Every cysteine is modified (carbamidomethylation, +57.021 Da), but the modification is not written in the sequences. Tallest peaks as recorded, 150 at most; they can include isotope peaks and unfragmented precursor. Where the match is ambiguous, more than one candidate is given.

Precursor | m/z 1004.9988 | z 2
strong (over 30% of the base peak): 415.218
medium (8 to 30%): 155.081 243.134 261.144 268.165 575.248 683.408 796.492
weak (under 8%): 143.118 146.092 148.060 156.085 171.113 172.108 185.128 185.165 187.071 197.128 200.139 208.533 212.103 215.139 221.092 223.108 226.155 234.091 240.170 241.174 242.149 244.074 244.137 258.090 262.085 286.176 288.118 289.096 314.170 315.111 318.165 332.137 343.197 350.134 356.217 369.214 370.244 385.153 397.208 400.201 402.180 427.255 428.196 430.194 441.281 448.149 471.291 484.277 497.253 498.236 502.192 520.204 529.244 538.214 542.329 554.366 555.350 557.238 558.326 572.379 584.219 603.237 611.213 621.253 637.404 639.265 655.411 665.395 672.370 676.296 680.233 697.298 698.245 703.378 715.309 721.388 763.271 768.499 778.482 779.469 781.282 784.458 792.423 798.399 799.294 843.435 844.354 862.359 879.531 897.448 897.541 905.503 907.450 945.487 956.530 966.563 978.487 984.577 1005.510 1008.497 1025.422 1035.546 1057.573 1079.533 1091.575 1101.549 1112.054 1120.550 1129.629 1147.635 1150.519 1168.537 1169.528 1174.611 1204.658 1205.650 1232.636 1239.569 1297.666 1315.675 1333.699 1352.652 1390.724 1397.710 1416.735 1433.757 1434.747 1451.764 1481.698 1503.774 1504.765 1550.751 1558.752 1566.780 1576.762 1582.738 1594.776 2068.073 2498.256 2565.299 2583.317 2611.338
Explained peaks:
y1 +E: 148.060
y2 +L: 261.144
y3 +G: 318.165
y4 +P: 415.218
y5 +C: 575.248
y6 +T: 676.296
y8 +GE: 862.359
y9 +Y: 1025.422
y14: 1582.738
b2 +IE: 243.134
b3 +L: 356.217
b4 +A: 427.255
b5 +K: 555.350
b6 +Q: 683.408
b7 +I: 796.492
b8 +T: 897.541
b9 +S: 984.577
b10 +Y: 1147.635
b11 +G: 1204.658
b12 +E: 1333.699
b13 +T: 1434.747
b14 +C: 1594.776
y4-H2O: 397.208
y5-H2O: 557.238
y8-H2O: 844.354
b6-H2O: 665.395
b7-H2O: 778.482
b7-NH3: 779.469
b8-H2O: 879.531
b9-H2O: 966.563
b9-NH3++: 484.277
b10-H2O: 1129.629
b13-H2O: 1416.735
b14-H2O: 1576.762
a2: 215.139
a6: 655.411
a7: 768.499
a14: 1566.780
internal GL-CO: 143.118
internal PG: 155.081
internal GL: 171.113
internal LA: 185.128
internal GE: 187.071
internal AK: 200.139
internal YG: 221.092
internal TC-CO: 234.091
internal QI: 242.149
internal TC-H2O: 244.074
internal CP: 258.090
internal TC: 262.085
internal PGL: 268.165
internal GET: 288.118
internal ELA: 314.170
internal CPG: 315.111
internal QIT: 343.197
internal YGE: 350.134
internal KQI: 370.244
internal CPGL: 428.196
internal LAKQ: 441.281
internal GETC: 448.149
internal KQIT: 471.291
internal PG isotope: 156.085
b2 isotope: 244.137
Assignment: IELAKQITSYGETCPGLE
Probability: 0.99
PTMs: only the fixed ones; Chemical formula: C87H141N21O31S; Theoretical neutral mass: 2007.9823 Da; Mass error: +0.4 ppm; Backbone bonds with an ion: 16 of 17; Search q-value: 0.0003; Observed mass: 2007.983 Da; Order not shown by the fragments: I1-E2

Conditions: The biological source of the sample is Homo sapiens. Sample details: strain: HEK 293T cells (expression host); material: purified recombinant Sgk3 protein; extract: GluC digest. Protease: Glu-C. Note that the instrument was Q Exactive. Fragment peaks have been charge-reduced to 1+ wherever their charge could be determined.